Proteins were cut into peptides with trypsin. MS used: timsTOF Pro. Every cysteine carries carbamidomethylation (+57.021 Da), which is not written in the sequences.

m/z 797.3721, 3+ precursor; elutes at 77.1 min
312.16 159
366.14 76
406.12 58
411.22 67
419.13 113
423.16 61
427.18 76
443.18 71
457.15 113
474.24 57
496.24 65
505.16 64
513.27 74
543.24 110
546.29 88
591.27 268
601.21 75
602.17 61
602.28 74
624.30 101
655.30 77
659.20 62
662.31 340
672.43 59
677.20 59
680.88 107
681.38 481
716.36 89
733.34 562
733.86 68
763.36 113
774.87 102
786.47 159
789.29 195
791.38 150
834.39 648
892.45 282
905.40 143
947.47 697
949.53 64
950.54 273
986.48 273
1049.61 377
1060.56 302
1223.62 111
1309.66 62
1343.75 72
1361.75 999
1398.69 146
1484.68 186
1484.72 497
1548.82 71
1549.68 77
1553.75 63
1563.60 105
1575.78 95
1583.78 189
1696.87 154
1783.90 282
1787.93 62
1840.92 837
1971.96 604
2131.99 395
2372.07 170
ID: GSNCMGSLVSSSYILTAAHCFK - 99%
PTMs: only the fixed ones
Calculated monoisotopic mass: 2389.0865 Da
Error: +3.3 ppm
Explained intensity: 55%
Bonds covered: 14 of 21
Neutral mass: 2389.094 Da
Order not fixed by the main ion series: G1-N3, H19-K22
Peak assignments: [(406.12, "internal NCM"), (419.13, "b4"), (474.24, "y8²⁺"), (591.27, "y4"), (662.31, "y5"), (677.20, "b7-NH3"), (733.34, "y6"), (733.86, "y13-H2O²⁺"), (789.29, "b8-H2O"), (834.39, "y7"), (892.45, "y16²⁺"), (947.47, "y8"), (986.48, "y18²⁺"), (1060.56, "y9"), (1223.62, "y10"), (1484.72, "y13"), (1583.78, "y14"), (1696.87, "y15"), (1783.90, "y16"), (1840.92, "y17"), (1971.96, "y18"), (2131.99, "y19")]